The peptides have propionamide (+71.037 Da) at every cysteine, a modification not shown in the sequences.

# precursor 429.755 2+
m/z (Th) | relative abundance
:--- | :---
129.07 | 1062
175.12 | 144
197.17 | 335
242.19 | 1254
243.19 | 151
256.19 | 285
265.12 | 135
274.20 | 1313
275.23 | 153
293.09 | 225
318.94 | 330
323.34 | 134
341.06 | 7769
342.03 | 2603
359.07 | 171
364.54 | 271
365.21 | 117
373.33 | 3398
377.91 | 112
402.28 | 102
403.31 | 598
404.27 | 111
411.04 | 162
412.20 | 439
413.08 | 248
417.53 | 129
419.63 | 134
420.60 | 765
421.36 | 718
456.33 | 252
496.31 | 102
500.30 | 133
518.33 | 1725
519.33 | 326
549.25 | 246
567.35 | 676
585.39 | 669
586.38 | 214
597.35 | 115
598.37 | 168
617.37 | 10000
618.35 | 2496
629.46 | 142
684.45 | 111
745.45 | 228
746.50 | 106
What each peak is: y2+ (274.20) | y3+ (403.31) | y4+ (518.33) | y5+ (617.37) | y6+ (745.45) | y6++ (373.33) | b2+ (242.19) | b4+ (456.33) | b5+ (585.39) | b6+ (684.45) | y2-H2O+ (256.19) | b5-H2O+ (567.35) | y3+ M+1 (404.27) | y4+ M+1 (519.33) | b5+ M+1 (586.38) | y5+ M+1 (618.35) | y6+ M+1 (746.50)
Proposed sequence: IKVDEVR (99%)
Mods: none
Matched intensity: 58%
Cleavages seen: 6 of 6
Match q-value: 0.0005
Order taken from the database: none

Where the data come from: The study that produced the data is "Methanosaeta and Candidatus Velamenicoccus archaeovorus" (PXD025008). Sample details: run type: fraction series; organism: Methanosaeta and Candidatus Velamenicoccus archaeovorus (enrichment culture); material: cells; medium: methanogenic medium with limonene as carbon source; fraction: gel slice 10. Enzymatic digestion was performed using trypsin. Mass spectrometer LTQ Orbitrap Velos, fragmentation CID. MS2 resolution: low (0.5 m/z tolerance).